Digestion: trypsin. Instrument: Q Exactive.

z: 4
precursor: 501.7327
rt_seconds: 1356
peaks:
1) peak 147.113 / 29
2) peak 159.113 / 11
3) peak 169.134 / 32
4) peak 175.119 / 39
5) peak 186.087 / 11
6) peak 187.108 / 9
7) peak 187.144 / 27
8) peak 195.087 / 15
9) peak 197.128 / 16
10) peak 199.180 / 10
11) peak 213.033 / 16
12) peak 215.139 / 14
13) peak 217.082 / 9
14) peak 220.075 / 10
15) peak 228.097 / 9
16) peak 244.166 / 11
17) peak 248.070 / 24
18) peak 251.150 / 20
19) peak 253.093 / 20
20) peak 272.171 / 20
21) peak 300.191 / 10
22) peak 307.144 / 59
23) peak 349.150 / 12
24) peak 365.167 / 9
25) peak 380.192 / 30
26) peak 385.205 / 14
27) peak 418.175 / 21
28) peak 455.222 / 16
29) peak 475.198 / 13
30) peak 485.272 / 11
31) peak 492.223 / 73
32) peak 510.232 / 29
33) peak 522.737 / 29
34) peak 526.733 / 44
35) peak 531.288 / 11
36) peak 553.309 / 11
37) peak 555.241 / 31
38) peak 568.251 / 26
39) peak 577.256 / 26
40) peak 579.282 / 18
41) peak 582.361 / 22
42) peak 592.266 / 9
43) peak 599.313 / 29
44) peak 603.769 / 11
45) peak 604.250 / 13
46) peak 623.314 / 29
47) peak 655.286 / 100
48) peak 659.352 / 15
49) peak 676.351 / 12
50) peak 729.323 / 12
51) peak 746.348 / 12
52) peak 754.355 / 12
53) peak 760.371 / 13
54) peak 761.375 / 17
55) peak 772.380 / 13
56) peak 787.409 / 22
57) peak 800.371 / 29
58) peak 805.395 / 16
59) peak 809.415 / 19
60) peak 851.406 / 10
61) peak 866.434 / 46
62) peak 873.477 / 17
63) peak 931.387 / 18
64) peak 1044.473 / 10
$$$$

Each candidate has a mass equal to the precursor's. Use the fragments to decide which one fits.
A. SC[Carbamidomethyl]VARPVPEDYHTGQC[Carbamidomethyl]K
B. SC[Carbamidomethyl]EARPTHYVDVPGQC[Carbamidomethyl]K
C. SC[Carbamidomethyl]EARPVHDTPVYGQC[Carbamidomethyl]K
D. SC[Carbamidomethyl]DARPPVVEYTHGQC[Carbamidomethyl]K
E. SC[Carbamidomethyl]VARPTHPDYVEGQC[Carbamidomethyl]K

C; SC[Carbamidomethyl]EARPVHDTPVYGQC[Carbamidomethyl]K.

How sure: very strong
Matched peaks: 147.113 (y1) | 220.075 (a2) | 248.070 (b2) | 307.144 (y2) | 349.150 (int YGQ) | 418.175 (y3-NH3) | 475.198 (y4-NH3) | 492.223 (y4) | 526.733 (b9^2) | 568.251 (b10-H2O^2) | 577.256 (b10^2) | 604.250 (b5) | 655.286 (y5) | 754.355 (y6) | 772.380 (a7) | 800.371 (b7) | 805.395 (y14-H2O^2) | 851.406 (y7)